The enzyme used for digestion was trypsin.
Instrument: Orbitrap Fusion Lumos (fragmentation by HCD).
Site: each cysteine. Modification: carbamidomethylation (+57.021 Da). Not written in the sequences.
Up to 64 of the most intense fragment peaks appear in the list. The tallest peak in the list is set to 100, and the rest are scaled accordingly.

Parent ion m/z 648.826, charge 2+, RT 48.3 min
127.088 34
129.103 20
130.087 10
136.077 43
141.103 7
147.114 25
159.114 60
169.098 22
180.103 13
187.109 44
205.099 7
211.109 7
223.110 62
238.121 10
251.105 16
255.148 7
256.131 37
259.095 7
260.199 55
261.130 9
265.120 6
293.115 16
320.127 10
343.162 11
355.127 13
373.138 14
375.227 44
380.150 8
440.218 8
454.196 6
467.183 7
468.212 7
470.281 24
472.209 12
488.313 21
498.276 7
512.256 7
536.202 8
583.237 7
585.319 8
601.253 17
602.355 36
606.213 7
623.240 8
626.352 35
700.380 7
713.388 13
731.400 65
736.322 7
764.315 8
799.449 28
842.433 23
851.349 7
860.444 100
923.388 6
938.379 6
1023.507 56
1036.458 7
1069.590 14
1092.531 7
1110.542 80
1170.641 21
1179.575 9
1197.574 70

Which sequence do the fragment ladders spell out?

With m/z 648.826 and charge 2+, the precursor has a neutral mass of 1295.637 Da.

y ladder as read from the C-terminus, with water plus a proton (19.018) as the base:
y1 147.114: +128.096 = K
y2 260.199: +113.085 = L/I
y3 375.227: +115.028 = D
y4 488.313: +113.086 = L/I
y5 602.355: +114.042 = N
y6 731.400: +129.045 = E
y7 860.444: +129.044 = E
y8 1023.507: +163.063 = Y
y9 1110.542: +87.035 = S
y10 1197.574: +87.032 = S
Beyond the last y ion, up to the whole peptide (MH+): 99.07 = V

Peptide matched to the spectrum: VSSYEENIDLK, computed mass 1295.625 Da. Note that the steps do not separate L from I.

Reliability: 99%
Fragment annotation:
y7	860.444
y9	1110.542
y10	1197.574
y6	731.400
internal-SY-CO	223.110
a2	159.114
y8	1023.507
y2	260.199
b2	187.109
y3	375.227
Imm-Y	136.077
b3-H2O	256.131
y5	602.355
y1	147.114
y7-H2O	842.433
b2-H2O	169.098
y4	488.313
y1-H2O	129.103
internal-SY	251.105
internal-YE	293.115
internal-EEN	373.138
internal-EEN-H2O	355.127
y6-H2O	713.388
internal-ENID	472.209
internal-NID	343.162
y1-NH3	130.087
internal-SYE	380.150
internal-YEEN	536.202
internal-SSYE	467.183
y9-H2O	1092.531
internal-EE	259.095
y8^2	512.256
internal-YE-CO	265.120